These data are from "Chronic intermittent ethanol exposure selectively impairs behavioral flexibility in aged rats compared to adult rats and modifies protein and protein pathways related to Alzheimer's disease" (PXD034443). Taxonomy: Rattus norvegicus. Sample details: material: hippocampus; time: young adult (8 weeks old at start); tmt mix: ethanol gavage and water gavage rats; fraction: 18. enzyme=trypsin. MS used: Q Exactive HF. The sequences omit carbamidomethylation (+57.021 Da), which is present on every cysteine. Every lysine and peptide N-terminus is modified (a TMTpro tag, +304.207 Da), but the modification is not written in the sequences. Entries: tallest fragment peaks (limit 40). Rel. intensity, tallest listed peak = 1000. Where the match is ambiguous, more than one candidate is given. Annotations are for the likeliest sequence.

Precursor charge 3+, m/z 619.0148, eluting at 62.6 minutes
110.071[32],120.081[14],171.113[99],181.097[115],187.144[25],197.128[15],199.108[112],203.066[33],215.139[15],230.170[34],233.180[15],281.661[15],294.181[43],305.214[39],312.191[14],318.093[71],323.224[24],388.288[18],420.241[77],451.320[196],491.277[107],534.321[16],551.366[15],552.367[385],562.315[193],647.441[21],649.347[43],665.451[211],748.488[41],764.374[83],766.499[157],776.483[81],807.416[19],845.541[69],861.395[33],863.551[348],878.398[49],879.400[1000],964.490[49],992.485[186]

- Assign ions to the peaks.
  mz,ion
451.320,y1+ +K
552.367,y2+ +T
665.451,y3+ +L
766.499,y4+ +T
863.551,y5+ +P
420.241,b1+ +D
491.277,b2+ +A
562.315,b3+ +A
649.347,b4+ +S
764.374,b5+ +N(+0.98)
879.400,b6+ +D
992.485,b7+ +I
647.441,y3-H2O+
748.488,y4-H2O+
845.541,y5-H2O+
861.395,b6-H2O+
534.321,a3+
964.490,a7+
171.113,PT-CO internal
181.097,PT-H2O internal
187.144,TL-CO internal
197.128,TL-H2O internal
199.108,PT internal
203.066,SN(+0.98) internal
215.139,TL internal
294.181,IPT-H2O internal
312.191,IPT internal
318.093,SN(+0.98)D internal
305.214,cleaved tag

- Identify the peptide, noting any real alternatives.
  1. DAASN(+0.98)DIPTLTK: 99%

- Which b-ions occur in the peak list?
  b1, b2, b3, b4, b5, b6 and b7.